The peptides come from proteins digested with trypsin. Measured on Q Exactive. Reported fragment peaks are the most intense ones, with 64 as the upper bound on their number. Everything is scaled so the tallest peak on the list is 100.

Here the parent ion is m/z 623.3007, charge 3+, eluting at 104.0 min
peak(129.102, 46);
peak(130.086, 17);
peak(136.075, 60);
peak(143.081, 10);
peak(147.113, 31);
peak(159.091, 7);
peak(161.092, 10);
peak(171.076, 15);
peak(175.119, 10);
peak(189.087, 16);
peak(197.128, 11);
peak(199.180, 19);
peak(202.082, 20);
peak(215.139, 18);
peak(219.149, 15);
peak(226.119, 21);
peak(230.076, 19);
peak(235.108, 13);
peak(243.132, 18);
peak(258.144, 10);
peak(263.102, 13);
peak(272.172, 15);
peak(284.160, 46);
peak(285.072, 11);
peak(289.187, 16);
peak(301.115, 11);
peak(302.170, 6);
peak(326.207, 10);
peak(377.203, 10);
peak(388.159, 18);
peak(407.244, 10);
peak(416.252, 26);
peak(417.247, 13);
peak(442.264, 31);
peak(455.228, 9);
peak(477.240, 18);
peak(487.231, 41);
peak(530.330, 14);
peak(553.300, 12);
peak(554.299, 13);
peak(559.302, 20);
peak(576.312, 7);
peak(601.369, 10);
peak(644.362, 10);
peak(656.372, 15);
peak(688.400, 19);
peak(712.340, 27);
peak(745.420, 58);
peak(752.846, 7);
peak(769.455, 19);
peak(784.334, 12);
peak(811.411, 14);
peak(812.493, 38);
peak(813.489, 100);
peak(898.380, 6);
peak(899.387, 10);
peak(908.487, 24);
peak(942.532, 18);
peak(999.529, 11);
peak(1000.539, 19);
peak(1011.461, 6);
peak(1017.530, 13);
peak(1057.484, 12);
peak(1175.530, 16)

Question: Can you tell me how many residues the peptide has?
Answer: The peptide is 17 residues long.

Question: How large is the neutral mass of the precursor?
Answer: From (m/z − 1.00728) × 3 we get 1866.880 Da.

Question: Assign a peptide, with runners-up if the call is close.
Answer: YSHVPQVC[Methylthio]YGSALQAAK
Match confidence: 99%
Other possibilities: none

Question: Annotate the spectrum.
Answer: y1 (147.113), y3 (289.187), y4 (417.247), y5 (530.330), y6 (601.369), y7 (688.400), y8 (745.420), y9 (908.487), y10 (1057.484), b3 (388.159), b4 (487.231), b6 (712.340), b7 (811.411), y1-H2O (129.102), y1-NH3 (130.086), Imm-Y (136.075)

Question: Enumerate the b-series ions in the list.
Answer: b3, b4, b6 and b7.

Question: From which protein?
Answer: SED5-binding protein 3 (SFB3, P38810), residues 405 to 421.